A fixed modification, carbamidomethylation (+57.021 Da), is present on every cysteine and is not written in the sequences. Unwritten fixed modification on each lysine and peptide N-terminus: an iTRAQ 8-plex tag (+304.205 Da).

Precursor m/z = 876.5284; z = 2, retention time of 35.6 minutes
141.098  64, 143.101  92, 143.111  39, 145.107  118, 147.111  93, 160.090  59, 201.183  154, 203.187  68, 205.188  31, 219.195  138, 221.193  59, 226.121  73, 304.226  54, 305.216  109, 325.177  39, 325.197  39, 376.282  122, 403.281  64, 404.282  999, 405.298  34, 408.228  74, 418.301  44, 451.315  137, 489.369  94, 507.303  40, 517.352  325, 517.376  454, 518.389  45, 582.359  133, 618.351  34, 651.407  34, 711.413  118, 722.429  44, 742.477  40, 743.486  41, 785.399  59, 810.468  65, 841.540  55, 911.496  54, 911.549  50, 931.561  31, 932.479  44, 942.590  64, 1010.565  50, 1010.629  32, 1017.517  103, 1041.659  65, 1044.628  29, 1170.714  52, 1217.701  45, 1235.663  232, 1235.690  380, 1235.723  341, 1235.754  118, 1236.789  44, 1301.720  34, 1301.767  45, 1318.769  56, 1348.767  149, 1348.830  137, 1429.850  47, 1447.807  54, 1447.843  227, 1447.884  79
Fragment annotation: 451.315 is y1+ +K, 582.359 is y2+ +M, 711.413 is y3+ +E, 810.468 is y4+ +V, 1235.690 is y8+, 618.351 is y8++, 1348.767 is y9+ +I, 404.282 is b1+ +V, 742.477 is b4+ +IPQ, 841.540 is b5+ +V, 942.590 is b6+ +T, 1041.659 is b7+ +V, 1170.714 is b8+ +E, 1301.767 is b9+ +M, 1217.701 is y8-H2O+, 376.282 is a1+, 489.369 is a2+
Best hit: VIPQVTVEMK
P(correct): 99%
Modifications: only the fixed ones | Chemical formula: C65[13C]14H138N18[15N]2O21S | Share of listed intensity explained: 38% | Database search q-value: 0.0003 | Protein match: DNA topoisomerase 2-alpha (Top2a, Q01320) | Organism: Mus musculus | Residues the ladder does not order: P3-Q4

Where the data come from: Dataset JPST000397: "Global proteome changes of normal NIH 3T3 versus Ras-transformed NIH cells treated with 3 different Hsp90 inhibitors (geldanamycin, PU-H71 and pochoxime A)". Sample species: Mus musculus. Experimental condition: material: cultured fibroblast cells; time: 24 h treatment; medium: DMEM with 10% fetal bovine serum; mixed in run: normal NIH-3T3 and Ras-transformed NIH-3T3 cells treated with vehicle (DMSO), geldanamycin, PU-H71 or pochoxime A. Enzymatic digestion was performed using trypsin. Note that the instrument was TripleTOF 5600.